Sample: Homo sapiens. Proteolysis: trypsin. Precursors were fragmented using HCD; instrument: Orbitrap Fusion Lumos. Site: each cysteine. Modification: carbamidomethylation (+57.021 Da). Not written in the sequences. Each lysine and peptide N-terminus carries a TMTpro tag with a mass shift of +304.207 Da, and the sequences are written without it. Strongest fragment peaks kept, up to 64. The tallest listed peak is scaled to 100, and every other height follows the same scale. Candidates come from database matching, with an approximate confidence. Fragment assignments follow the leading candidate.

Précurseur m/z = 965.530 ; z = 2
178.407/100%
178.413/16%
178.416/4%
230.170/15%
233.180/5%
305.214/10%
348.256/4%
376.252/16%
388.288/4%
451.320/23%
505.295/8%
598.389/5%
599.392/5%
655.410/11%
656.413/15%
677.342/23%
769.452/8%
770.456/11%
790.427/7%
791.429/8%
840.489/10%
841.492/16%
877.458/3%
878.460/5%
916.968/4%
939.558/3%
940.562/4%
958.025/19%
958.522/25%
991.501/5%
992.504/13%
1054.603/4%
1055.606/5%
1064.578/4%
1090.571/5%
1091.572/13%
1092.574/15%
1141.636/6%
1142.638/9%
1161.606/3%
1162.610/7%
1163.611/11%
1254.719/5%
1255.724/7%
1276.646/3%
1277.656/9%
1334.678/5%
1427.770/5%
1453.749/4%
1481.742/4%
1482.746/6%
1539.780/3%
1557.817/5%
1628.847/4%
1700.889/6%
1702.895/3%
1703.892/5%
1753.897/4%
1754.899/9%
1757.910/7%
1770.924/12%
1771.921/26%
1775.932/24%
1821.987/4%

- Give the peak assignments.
  677.342 b4, 451.320 y1, 376.252 b1, 655.410 y3, 305.214 tag ion, 840.489 y5, 769.452 y4, 505.295 b2, 790.427 b5, 1090.571 b8, 598.389 y2, 991.501 b7, 348.256 a1, 1161.606 b9, 939.558 y6, 877.458 b6

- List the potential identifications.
  AEGDISNVANGFK
Assignment confidence: very high
Competing matches: -

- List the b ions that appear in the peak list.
  b1, b2, b4, b5, b6, b7, b8 and b9.

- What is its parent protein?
  Ataxin-10 (ATXN10, Q9UBB4), residues 359 to 371.

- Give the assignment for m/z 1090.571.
  The peak at m/z 1090.571 comes from b8, that is, the first 8 residues (AEGDISNV), charge 1+.